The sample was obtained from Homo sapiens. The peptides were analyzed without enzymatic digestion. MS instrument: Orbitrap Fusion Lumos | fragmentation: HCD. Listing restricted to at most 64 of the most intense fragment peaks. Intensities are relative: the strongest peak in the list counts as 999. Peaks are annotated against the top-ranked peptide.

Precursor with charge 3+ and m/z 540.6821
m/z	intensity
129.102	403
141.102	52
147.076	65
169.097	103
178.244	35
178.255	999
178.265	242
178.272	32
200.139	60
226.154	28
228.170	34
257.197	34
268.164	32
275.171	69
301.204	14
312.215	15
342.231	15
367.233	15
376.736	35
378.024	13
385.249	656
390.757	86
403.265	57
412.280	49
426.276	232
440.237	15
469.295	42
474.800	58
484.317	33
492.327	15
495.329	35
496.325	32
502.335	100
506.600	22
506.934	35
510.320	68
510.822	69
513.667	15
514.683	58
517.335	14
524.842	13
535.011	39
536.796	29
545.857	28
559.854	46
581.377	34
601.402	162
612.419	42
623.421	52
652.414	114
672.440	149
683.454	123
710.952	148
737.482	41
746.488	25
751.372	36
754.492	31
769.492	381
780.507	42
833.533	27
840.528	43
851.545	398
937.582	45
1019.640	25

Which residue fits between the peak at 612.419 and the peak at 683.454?
gap=71.035; residue=alanine (A); residue mass=71.037

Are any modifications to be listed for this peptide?
Negative.

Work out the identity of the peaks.
y1 at 147.076; y2 at 275.171; y3 at 403.265; y4 at 502.335; y5 at 601.402; y5++ at 301.204; y6 at 672.440; y7 at 769.492; y8 at 840.528; y9 at 937.582; y9++ at 469.295; y14++ at 710.952; b2 at 200.139; b6 at 612.419; b7 at 683.454; b7++ at 342.231; b8 at 780.507; b8++ at 390.757; b9 at 851.545; b9++ at 426.276; b10++ at 474.800; b11 at 1019.640; b11++ at 510.320; b12++ at 559.854; b15++ at 737.482; y7-NH3++ at 376.736; b5-NH3 at 496.325; b9-H2O at 833.533; prec-NH3+++ at 535.011; AP-CO internal at 141.102; AP internal at 169.097; KV internal at 228.170; KK internal at 257.197; VAP internal at 268.164; PAVV internal at 367.233; PAVVK internal at 495.329; PAVVKK internal at 623.421; b11++ M+1 at 510.822

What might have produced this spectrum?
AKGKKVAPAPAVVKKQ (prob. 0.98)

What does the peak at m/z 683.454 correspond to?
m/z 683.454 is b7: the first 7 residues (AKGKKVA), charge 1+.

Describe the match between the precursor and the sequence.
Against the calculated m/z of 540.6822, the error is -0.1 ppm.

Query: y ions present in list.
y1, y2, y3, y4, y5, y6, y7, y8, y9 and y14.

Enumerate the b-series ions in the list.
b2, b6, b7, b8, b9, b10, b11, b12 and b15.